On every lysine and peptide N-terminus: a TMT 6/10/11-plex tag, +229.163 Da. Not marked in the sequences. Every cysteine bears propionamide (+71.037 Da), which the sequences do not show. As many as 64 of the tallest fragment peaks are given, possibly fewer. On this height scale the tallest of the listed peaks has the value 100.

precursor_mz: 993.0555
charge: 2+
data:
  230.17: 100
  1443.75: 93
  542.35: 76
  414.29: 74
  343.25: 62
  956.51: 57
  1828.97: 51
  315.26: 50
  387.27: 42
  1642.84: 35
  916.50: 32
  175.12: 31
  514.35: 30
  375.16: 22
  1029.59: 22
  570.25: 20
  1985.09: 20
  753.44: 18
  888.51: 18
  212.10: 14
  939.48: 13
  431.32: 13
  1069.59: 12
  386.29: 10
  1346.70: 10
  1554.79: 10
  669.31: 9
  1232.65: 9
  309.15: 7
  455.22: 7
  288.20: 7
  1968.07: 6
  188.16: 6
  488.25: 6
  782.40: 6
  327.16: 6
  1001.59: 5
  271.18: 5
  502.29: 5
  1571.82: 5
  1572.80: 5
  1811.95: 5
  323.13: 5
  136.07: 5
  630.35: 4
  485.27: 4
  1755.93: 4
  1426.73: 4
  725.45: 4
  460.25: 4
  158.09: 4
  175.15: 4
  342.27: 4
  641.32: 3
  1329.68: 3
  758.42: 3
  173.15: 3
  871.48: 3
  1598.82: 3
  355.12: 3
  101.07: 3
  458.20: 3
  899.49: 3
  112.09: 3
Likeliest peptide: IAQPNYIPTQQDVLR (almost certain, 99%)
Molecular formula: C86[13C]4H146N23[15N]O26 | Calculated mass: 1984.0945 Da | Mass error: +1.0 ppm | Share of listed intensity explained: 88% | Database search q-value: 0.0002 | From protein: Guanine nucleotide-binding protein G(i) subunit alpha-1 (Gnai1, B2RSH2) | Species: Mus musculus | Neutral mass: 1984.096 Da | Order taken from the database: P8-Q10
Peak labels:
mz,ion
101.07,imm. Q
112.09,imm. R-NH3
136.07,imm. Y
158.09,y1-NH3
175.12,y1
212.10,internal-PN
230.17,cleaved tag
271.18,y2-NH3
288.20,y2
309.15,internal-PTQ-H2O
315.26,a1
327.16,internal-PTQ
343.25,b1
375.16,internal-PNY
386.29,a2
387.27,y3
414.29,b2
455.22,internal-PTQQ
485.27,y4-NH3
488.25,internal-PNYI
502.29,y4
514.35,a3
542.35,b3
570.25,internal-PTQQD
630.35,y5
669.31,internal-PTQQDV
725.45,a5
753.44,b5
888.51,a6
916.50,b6
939.48,y8-NH3
956.51,y8
1001.59,a7
1029.59,b7
1069.59,y9
1232.65,y10
1329.68,y11-NH3
1346.70,y11
1426.73,y12-NH3
1443.75,y12
1554.79,y13-NH3
1571.82,y13
1598.82,b12
1642.84,y14
1985.09,prec

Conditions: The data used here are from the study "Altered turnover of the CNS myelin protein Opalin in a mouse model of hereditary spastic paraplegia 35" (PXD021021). The sample material stems from Mus musculus. Experimental condition: material: brain myelin; mixed conditions: wild type and FA2H knockout at 6, 13 and 17 months. Digestion: trypsin. Instrument used: LTQ Orbitrap Velos. Charge deconvolution was applied to those fragments whose charge was readable.